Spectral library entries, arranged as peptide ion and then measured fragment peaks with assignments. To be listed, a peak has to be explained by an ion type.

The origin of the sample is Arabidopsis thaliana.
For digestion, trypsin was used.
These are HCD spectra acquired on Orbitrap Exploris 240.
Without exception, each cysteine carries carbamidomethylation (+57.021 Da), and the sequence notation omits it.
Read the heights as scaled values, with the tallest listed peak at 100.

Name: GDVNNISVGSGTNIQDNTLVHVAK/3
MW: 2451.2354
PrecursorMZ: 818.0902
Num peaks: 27
110.0715 23 Imm-H
129.1025 100 y(1)-H2O
130.0866 27 y(1)-NH3
147.1132 54 y(1)
159.1123 18 y(3)²⁺
200.1401 27 y(2)-H2O
218.1521 46 y(2)
272.1266 21 b(3)
317.2169 16 y(3)
328.1614 22 VNN internal
454.2828 52 y(4)
483.1839 32 b(5)-NH3
500.2099 20 b(5)
553.3476 15 y(5)
596.2679 24 b(6)-NH3
613.2927 25 b(6)
827.4274 24 y(16)²⁺
827.9309 37 y(16)²⁺+i
881.5178 15 y(8)
920.4844 20 y(18)²⁺
996.5373 31 y(9)
997.5482 34 y(9)+i
1107.5757 20 y(10)-NH3
1124.5985 44 y(10)
1125.6072 49 y(10)+i
1237.6866 18 y(11)
1351.7356 22 y(12)
Match confidence: 99%

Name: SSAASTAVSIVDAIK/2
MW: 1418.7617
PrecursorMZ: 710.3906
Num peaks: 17
129.1026 59 y(1)-H2O
130.0867 22 y(1)-NH3
147.0769 17 a(2)
147.1134 37 y(1)
157.0611 31 b(2)-H2O
175.0718 26 b(2)
228.0988 100 b(3)-H2O
246.1094 45 b(3)
317.1472 22 b(4)
446.2646 15 y(4)
545.3317 10 y(5)
745.4484 51 y(7)
844.5190 52 y(8)
915.5541 41 y(9)
1016.6003 36 y(10)
1103.6351 52 y(11)
1174.6721 19 y(12)
Match confidence: 99%

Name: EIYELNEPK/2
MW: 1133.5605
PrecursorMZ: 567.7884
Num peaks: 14
129.1027 34 y(1)-H2O
130.0872 9 y(1)-NH3
136.0761 100 Imm-Y
147.1133 21 y(1)
215.1398 32 a(2)
226.1566 3 y(2)-H2O
243.1347 5 b(2)
244.1664 19 y(2)
355.1999 5 y(3)-H2O
487.2530 5 y(4)
600.3397 11 y(5)
711.3763 9 y(6)-H2O
729.3821 10 y(6)
892.4457 16 y(7)
Match confidence: 99%